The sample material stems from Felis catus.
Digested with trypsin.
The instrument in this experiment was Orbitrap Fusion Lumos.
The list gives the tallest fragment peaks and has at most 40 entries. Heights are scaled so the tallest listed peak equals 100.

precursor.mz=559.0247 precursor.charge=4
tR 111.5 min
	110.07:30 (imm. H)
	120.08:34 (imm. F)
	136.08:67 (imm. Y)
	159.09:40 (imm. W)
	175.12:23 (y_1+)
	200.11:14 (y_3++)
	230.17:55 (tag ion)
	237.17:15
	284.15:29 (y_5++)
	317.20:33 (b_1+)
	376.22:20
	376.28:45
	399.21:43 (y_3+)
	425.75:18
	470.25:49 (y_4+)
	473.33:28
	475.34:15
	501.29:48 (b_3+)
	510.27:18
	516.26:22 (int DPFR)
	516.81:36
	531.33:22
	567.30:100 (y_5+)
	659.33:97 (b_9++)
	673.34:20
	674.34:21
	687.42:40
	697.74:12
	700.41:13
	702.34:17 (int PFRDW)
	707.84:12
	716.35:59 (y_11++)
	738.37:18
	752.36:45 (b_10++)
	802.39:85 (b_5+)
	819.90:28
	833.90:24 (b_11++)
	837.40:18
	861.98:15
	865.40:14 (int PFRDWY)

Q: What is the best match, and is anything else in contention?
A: (tmt)-SPSWDPFRDWYPAHSR 99%

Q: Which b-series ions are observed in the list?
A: b1, b3, b5, b9, b10 and b11.

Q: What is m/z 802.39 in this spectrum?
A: m/z 802.39, ion b_5+, the first 5 residues (SPSWD), charge 1+.